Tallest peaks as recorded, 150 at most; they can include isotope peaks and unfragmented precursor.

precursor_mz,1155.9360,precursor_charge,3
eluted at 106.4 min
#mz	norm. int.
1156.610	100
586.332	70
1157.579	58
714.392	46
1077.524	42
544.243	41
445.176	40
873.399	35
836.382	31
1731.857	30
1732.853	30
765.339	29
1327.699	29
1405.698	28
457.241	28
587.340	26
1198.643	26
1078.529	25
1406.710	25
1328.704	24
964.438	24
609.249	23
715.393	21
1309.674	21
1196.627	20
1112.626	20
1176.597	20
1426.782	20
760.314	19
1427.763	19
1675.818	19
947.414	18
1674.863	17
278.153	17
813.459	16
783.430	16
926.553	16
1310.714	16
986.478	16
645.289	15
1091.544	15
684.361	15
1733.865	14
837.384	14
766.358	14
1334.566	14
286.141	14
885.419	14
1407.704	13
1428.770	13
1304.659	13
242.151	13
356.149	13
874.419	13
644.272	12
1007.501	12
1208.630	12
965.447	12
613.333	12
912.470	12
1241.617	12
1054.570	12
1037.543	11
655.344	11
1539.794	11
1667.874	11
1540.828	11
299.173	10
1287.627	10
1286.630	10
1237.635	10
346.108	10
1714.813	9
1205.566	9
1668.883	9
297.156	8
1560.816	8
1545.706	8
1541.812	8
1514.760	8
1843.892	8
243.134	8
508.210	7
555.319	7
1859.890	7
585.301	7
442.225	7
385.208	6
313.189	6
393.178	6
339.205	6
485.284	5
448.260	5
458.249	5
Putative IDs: {"GLDVGLEVVENALLALQGPTATQVLQAGVTDDMK": "90%"}
Modifications: none
Chemical formula: C150H253N39O52S
Calculated mass: 3464.8073 Da
Explained intensity: 36%
Cleavages seen: 22 of 33
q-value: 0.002
Protein match: Aminomethyltransferase, mitochondrial (Amt, Q8CFA2)
Organism: Mus musculus
Order not shown by the fragments: G1-D3, V9-A12, L14-L16, P19-A21, G28-V29, M33-K34
Peak assignments:
mz,ion
278.153,y2+
286.141,b3+
299.173,internal NAL
313.189,internal ALQ
385.208,b4+
393.178,y3+
442.225,b5+
508.210,y4+
555.319,b6+
609.249,y5+
684.361,b7+
765.339,y7+
783.430,b8+
836.382,y8+
837.384,y8+ iso1
947.414,y9-NH3+
964.438,y9+
965.447,y9+ iso1
1077.524,y10+
1078.529,y10+ iso1
1176.597,y11+
1196.627,b12+
1286.630,y12-H2O+
1287.627,y12-NH3+
1304.659,y12+
1309.674,b13+
1405.698,y13+
1406.710,y13+ iso1
1407.704,y13+ iso2
1674.863,y16+
1714.813,y17-NH3+
1731.857,y17+
1732.853,y17+ iso1
1733.865,y17+ iso2
1859.890,y18+

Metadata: This one is from Mus musculus. Sample conditions: material: nuclear extract; extract: GFP-trap immunoprecipitate. The digestion used trypsin. The spectra come from Q Exactive HF-X, and fragmentation was by HCD.